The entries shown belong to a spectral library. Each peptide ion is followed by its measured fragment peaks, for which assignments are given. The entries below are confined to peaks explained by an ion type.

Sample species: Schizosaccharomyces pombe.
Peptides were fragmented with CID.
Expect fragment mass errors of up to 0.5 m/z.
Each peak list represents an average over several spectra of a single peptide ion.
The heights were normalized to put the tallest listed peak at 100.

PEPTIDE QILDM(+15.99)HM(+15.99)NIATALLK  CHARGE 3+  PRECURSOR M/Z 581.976
444.4 6 y4
452.3 37 b4-H2O
470.2 4 b4
501.8 25 y13^3+
545.4 16 y5
564.6 35 y10^2+ or b9^2+
616.4 89 y6
617.5 20 y6 13C
638.0 100 y11^2+
695.4 68 y12^2+
752.1 44 y13^2+
843.6 10 y8
844.6 5 y8 13C
Match confidence: high

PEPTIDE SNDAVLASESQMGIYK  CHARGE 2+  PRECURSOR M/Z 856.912
310.3 16 y2
317.2 5 b3
388.3 7 b4
423.3 6 y3
459.3 6 a5
469.2 9 b5-H2O
480.3 16 y4
487.2 13 b5
582.3 12 b6-H2O
600.4 10 b6
611.4 19 y5
612.3 5 y5 13C
653.2 17 b7-H2O
654.3 18 b7-NH3
671.1 20 b7
722.4 5 y6-NH3
739.3 16 y6
740.2 8 y6 13C
758.4 8 b8
808.4 10 y7-H2O
826.4 52 y7
827.5 17 y7 13C
870.4 5 b9-NH3
887.3 9 b9
937.5 4 y8-H2O
955.4 33 y8
956.3 16 y8 13C
974.6 9 b10
1024.4 6 y9-H2O
1042.5 100 y9
1043.6 34 y9 13C
1084.4 5 b11-H2O
1095.5 9 y10-H2O
1102.5 13 b11
1103.6 5 b11 13C
1113.5 80 y10
1114.6 31 y10 13C
1208.6 8 y11-H2O
1226.5 65 y11
1227.6 42 y11 13C
1233.4 12 b12
1273.5 4 b13-NH3
1290.3 9 b13
1291.5 6 b13 13C
1325.6 10 y12
1326.6 6 y12 13C
1396.7 4 y13
1403.4 42 b14
1404.6 24 b14 13C
1549.7 5 b15-NH3
1566.5 19 b15
1567.5 7 b15 13C
Match confidence: high

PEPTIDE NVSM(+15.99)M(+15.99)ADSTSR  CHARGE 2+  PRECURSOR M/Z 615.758
186.1 9 a2
214.1 8 b2
262.2 5 y2
363.2 5 y3
430.2 2 b4-H2O
450.2 16 y4
451.2 5 y4 13C
465.8 5 y8^2+
500.4 9 y9-H2O^2+
509.3 91 y9^2+
558.8 11 y10^2+
565.3 17 y5
566.3 4 y5 13C
578.2 2 b5-NH3
595.2 4 b5
606.9 50 precursor-H2O^2+
636.3 11 y6
637.3 2 y6 13C
666.2 4 b6
764.3 2 b7-NH3
781.2 10 b7
783.3 21 y7
784.4 4 y7 13C
868.3 3 b8
930.3 13 y8
952.3 2 b9-NH3
1017.3 100 y9
1018.4 36 y9 13C
Match confidence: high

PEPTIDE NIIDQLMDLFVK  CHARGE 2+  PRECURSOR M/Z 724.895
228.2 8 b2 or y2-H2O
246.1 3 y2
341.2 15 b3
393.3 17 y3
506.2 10 y4
584.3 4 b5
611.5 11 y10^2+
621.3 17 y5
622.4 7 y5 13C
667.9 3 y11^2+
680.3 9 b6-NH3
697.3 11 b6
752.4 28 y6
753.4 6 y6 13C
811.5 6 b7-NH3
812.4 3 b7-NH3 13C
828.5 9 b7
865.4 12 y7
866.6 5 y7 13C
943.2 7 b8
944.2 1 b8 13C
993.5 11 y8
1039.5 7 b9-NH3
1040.7 2 b9-NH3 13C
1056.5 16 b9
1057.4 8 b9 13C
1091.5 4 y9-NH3
1108.5 65 y9
1109.5 10 y9 13C
1203.4 10 b10
1204.4 6 b10 13C
1221.5 100 y10
1222.6 35 y10 13C
Match confidence: high

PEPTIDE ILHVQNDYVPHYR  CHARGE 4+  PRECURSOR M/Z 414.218
136.0 4 Y immonium
286.8 47 y4^2+
336.4 10 y5^2+ or a3
338.2 8 y2
364.3 7 b3
401.8 14 b7-H2O^2+
475.4 23 y7^2+ or y3
476.9 32 y11^3+
492.2 10 b8^2+
514.5 100 y12^3+
532.4 25 y8^2+
572.3 70 y4
573.3 21 y4 13C
591.3 7 b5
671.3 5 y5
Match confidence: high

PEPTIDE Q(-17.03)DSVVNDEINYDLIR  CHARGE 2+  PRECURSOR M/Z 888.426
413.0 11 b4
516.4 28 y4
576.0 7 y9^2+
661.3 7 y5-H2O
682.3 8 y11^2+
731.9 11 y12^2+
741.3 28 b7
793.6 37 y6
870.3 100 b8
906.6 11 y7
983.3 25 b9
1035.6 10 y8
1150.6 11 y9
1151.5 8 y9 13C
1260.4 42 b11
1264.5 34 y10
1363.5 11 y11
1488.7 15 b13
1601.6 90 b14
Match confidence: high